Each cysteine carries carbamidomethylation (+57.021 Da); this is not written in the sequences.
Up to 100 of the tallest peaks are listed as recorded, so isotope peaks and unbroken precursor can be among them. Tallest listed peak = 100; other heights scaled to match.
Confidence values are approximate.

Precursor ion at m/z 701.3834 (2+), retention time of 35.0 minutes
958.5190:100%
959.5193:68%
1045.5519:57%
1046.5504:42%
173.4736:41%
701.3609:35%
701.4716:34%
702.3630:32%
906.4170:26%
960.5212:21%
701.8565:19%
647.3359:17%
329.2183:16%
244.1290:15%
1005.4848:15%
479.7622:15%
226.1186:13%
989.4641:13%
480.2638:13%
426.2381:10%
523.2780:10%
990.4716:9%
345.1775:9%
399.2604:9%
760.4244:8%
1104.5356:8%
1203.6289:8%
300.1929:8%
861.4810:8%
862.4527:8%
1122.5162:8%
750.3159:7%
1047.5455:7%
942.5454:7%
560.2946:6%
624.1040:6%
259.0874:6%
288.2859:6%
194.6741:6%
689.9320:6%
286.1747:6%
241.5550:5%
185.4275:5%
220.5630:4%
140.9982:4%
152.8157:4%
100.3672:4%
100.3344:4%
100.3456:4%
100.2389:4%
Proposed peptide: VSGLSPTLSNEGLK
Match confidence: 99%
Mods: none; Formula: C60H104N16O22; Mass error: +0.8 ppm; Intensity explained: 54%; From protein: Single-stranded telomeric binding protein Tgc1 (tcg1, B6K7Z0); Protein positions: 211-224; Species: Schizosaccharomyces japonicus; Peptide ends: one end was not made by the enzyme; Order not shown by the fragments: V1-G3, N10-K14
Interpreted peaks:
mz,ion
958.5190,y9
959.5193,y9+i
1045.5519,y10
1046.5504,y10+i
960.5212,y9+2i
647.3359,y6
244.1290,b3
479.7622,y9^2
226.1186,b3-H2O
480.2638,y9^2+i
426.2381,b5-H2O
523.2780,y10^2
345.1775,int(SGLS)
760.4244,y7
300.1929,y3-NH3
861.4810,y8
1047.5455,y10+2i
560.2946,y5

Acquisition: Organism(s): Schizosaccharomyces japonicus. Cells lysed in RIPA buffer; biotinylated proteins captured on streptavidin beads, trypsin-digested, desalted on SOLAµ plates; label-free nanoLC-MS/MS (Easy-nLC 1200, 60-min C18 gradient) on Orbitrap Fusion; MaxQuant search. Recorded for this sample: material: vegetative cells; genotype: Pab2-TurboID fusion; treatment: bait: Pab2-TurboID proximity labeling; extract: streptavidin enrichment of biotinylated proteins. enzyme=trypsin. How were the spectra acquired? On Orbitrap Fusion, using HCD.